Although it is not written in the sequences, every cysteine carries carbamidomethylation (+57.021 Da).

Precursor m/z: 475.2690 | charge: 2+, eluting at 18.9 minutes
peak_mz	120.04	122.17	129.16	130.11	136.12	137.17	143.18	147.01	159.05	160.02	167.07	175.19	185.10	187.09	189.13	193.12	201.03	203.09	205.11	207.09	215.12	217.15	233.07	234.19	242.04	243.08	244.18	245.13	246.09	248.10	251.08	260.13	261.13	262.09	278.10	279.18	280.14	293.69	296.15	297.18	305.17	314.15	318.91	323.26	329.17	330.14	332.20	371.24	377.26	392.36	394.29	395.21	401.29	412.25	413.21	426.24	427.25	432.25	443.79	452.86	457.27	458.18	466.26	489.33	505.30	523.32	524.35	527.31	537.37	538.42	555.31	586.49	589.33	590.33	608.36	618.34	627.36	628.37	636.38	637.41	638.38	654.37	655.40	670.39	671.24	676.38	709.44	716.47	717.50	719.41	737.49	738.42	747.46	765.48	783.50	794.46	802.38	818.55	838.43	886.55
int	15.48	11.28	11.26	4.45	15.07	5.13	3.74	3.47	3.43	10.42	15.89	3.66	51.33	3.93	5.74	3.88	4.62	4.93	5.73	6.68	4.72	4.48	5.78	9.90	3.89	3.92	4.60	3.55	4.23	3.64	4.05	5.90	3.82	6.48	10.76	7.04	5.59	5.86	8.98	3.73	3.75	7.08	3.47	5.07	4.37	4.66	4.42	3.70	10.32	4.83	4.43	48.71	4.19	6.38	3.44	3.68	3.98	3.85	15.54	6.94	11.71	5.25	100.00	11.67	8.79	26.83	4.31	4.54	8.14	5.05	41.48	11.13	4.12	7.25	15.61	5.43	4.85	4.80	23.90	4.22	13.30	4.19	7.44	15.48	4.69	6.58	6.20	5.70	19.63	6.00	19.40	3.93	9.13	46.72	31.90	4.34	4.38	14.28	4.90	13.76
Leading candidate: R[+10.0083]LDQLER[+10.0083], high, 99%
Formula: C26[13C]12H68N6[15N]8O13
Theoretical neutral mass: 948.5256 Da
Share of listed intensity explained: 50%
Cleavages seen: 6 of 6
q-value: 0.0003
From protein: Coiled-coil domain-containing protein 124 (CCDC124, Q96CT7)
Neutral mass: 948.523 Da
Marked peaks: 167.07 is y1-H2O+, 185.10 is y1+, 278.10 is y4++, 296.15 is y2-H2O+, 314.15 is y2+, 377.26 is b3-H2O+, 395.21 is b3+, 427.25 is y3+, 466.26 is precursor-H2O++, 505.30 is b4-H2O+, 523.32 is b4+, 524.35 is b4+ isotope, 537.37 is y4-H2O+, 555.31 is y4+, 608.36 is a5+, 618.34 is b5-H2O+, 636.38 is b5+, 637.41 is b5+ isotope, 670.39 is y5+, 671.24 is y5+ isotope, 747.46 is b6-H2O+, 765.48 is b6+, 783.50 is y6+

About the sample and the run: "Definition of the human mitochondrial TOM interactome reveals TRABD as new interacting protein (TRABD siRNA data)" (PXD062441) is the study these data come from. This sample is of Homo sapiens origin. Conditions of this sample: strain: HEK293 Flp-In T-REx; material: whole cell lysate; medium: SILAC DMEM high glucose with 10% dialyzed FBS; time: 72 h after siRNA transfection; silac mix: TRABD siRNA versus non-targeting siRNA. Protease: trypsin. Which instrument and fragmentation? Orbitrap Ascend and HCD. Fragment masses are of low resolution, good to about 0.5 m/z.